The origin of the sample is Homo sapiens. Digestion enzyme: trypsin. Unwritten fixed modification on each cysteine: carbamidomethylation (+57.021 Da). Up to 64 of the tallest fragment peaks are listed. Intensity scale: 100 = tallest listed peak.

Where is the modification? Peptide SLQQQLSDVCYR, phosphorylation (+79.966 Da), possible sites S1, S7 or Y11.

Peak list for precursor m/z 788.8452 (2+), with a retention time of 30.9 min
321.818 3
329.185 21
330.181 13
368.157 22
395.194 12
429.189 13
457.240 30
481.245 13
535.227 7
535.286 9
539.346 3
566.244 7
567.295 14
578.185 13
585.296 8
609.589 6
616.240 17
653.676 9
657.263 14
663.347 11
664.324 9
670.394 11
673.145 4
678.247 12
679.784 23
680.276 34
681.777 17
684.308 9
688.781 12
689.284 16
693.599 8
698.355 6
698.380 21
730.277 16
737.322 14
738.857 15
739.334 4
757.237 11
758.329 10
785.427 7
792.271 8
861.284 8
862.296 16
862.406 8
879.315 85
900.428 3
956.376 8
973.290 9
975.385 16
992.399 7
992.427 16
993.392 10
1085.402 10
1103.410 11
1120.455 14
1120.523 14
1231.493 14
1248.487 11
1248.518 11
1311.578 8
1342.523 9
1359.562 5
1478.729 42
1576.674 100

The answer is Y11, corresponding to SLQQQLSDVCY(ph)R. Judged by y3 at 578.185, b7 at 785.427 and y5 at 792.271, the fit is to Y11 and not to S7. Y11 accounts for b4 at 457.240, b6 at 698.380 and y6 at 879.315, which S1 cannot do.

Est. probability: 99%
Fragment annotation: 329.185: b3; 457.240: b4; 567.295: b5-H2O; 578.185: y3; 585.296: b5; 616.240: y9-NH3++; 670.394: a6; 679.784: y10-H2O++; 680.276: y10-NH3++; 688.781: y10++; 689.284: y10++ isotope; 698.380: b6; 785.427: b7; 792.271: y5; 861.284: y6-H2O; 862.296: y6-NH3; 879.315: y6; 900.428: b8; 975.385: y7-NH3; 992.399: y7; 1103.410: y8-NH3; 1120.455: y8; 1231.493: y9-NH3; 1248.518: y9; 1359.562: y10-NH3